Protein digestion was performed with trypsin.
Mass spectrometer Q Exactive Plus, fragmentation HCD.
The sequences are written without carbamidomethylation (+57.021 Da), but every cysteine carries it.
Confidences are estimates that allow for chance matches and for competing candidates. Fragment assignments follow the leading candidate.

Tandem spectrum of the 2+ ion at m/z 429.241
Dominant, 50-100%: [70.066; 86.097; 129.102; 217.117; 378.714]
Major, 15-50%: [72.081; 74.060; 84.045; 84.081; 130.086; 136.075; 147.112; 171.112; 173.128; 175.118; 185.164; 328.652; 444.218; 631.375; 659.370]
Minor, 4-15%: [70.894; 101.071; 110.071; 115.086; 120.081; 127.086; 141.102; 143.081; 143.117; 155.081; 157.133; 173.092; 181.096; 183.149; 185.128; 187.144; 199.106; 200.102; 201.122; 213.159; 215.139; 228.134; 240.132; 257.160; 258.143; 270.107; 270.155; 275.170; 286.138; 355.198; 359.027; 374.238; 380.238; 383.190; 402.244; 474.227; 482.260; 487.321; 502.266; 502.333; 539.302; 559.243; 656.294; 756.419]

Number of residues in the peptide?
8 amino acid residues.

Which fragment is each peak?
{"147.112": "y_1+", "275.170": "y_2+", "374.238": "y_3+", "487.321": "y_4+", "659.370": "y_6+", "756.419": "y_7+", "378.714": "y_7++", "199.106": "b_2+", "129.102": "y_1-H2O+", "130.086": "y_1-NH3+", "257.160": "y_2-H2O+", "258.143": "y_2-NH3+", "181.096": "b_2-H2O+", "74.060": "a_1+", "171.112": "a_2+", "228.134": "a_3+", "127.086": "int PG-CO", "155.081": "int PG", "185.164": "int IV-CO", "213.159": "int IV", "270.107": "int PGN[Deamidated]", "286.138": "int GN[Deamidated]I", "383.190": "int PGN[Deamidated]I", "482.260": "int PGN[Deamidated]IV", "70.066": "immonium P", "72.081": "immonium V", "84.045": "immonium Q-NH3", "84.081": "immonium K-NH3", "86.097": "immonium L/I", "101.071": "immonium Q"}

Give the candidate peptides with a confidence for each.
TPGN[Deamidated]IVQK
How sure: very high
Runners-up: nothing close

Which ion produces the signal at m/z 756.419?
m/z 756.419 corresponds to y_7+, i.e. the last 7 residues (PGNIVQK), charge 1+.